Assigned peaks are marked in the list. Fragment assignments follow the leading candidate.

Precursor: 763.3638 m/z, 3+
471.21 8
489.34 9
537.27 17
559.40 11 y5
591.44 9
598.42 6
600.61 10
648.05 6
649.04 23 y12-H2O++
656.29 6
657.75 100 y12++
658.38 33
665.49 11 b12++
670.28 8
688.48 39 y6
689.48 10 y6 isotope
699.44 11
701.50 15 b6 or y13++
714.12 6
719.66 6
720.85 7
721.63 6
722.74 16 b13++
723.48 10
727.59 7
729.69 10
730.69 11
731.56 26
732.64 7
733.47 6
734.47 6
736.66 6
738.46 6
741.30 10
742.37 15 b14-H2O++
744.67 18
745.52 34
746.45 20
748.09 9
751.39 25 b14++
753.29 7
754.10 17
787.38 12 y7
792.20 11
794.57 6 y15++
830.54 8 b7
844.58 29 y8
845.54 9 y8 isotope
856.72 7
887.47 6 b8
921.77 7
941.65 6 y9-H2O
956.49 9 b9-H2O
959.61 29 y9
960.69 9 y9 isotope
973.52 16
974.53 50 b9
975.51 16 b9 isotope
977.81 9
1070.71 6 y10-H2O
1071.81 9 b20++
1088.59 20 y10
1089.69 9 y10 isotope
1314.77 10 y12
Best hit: IKNEN(+0.98)TEGSPQ(+0.98)EDGVELEGLK
Confidence: 50%
Other contenders: IKN(+0.98)ENTEGSPQ(+0.98)EDGVELEGLK [40%]
The site of the modification is ambiguous.
Measured neutral mass: 2287.070 Da

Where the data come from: Origin (species): Homo sapiens. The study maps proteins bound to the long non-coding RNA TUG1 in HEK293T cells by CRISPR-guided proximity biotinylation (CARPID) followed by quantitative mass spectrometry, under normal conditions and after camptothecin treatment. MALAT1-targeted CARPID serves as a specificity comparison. Recorded for this sample: strain: HEK293T; material: cells; treatment: bait: MALAT1-targeting guide RNA; method: CARPID proximity labelling, LC-MS/MS. The proteins underwent trypsin digestion. Expect fragment mass errors of up to 0.5 m/z.